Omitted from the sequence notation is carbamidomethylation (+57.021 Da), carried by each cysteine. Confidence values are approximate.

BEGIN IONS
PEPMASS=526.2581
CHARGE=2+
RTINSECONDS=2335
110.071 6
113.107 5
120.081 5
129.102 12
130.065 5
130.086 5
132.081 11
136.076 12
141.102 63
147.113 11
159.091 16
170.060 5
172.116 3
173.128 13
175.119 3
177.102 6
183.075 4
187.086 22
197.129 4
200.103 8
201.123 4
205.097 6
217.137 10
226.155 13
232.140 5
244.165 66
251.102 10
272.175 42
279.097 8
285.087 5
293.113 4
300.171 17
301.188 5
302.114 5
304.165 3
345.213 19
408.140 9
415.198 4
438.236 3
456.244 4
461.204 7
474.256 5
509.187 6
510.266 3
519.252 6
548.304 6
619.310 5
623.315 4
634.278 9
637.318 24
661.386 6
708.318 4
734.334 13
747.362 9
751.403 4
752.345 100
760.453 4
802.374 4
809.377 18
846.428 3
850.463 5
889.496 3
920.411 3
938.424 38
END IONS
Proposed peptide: LWDYETPK - 99%
Mods: none | Monoisotopic mass: 1050.5022 Da | Matched intensity: 61% | Cleavages seen: 7 of 7 | Protein: P2X purinoceptor 2 (P2RX2, Q9UBL9) | Residues: 25-32 | Residues whose order the peaks leave open: none
Ions assigned:
147.11  y1 +K
244.17  y2 +P
345.21  y3 +T
474.26  y4 +E
637.32  y5 +Y
752.35  y6 +D
938.42  y7 +W
300.17  b2 +LW
415.20  b3 +D
129.10  y1-H2O
130.09  y1-NH3
226.16  y2-H2O
456.24  y4-H2O
619.31  y5-H2O
734.33  y6-H2O
920.41  y7-H2O
461.20  y7-NH3++
272.18  a2
251.10  internal-DY-CO
279.10  internal-DY
293.11  internal-YE
302.11  internal-WD
408.14  internal-DYE
509.19  internal-DYET
136.08  imm(Y)
159.09  imm(W)

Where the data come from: Taxonomy: Homo sapiens. Note that fragmentation was by HCD.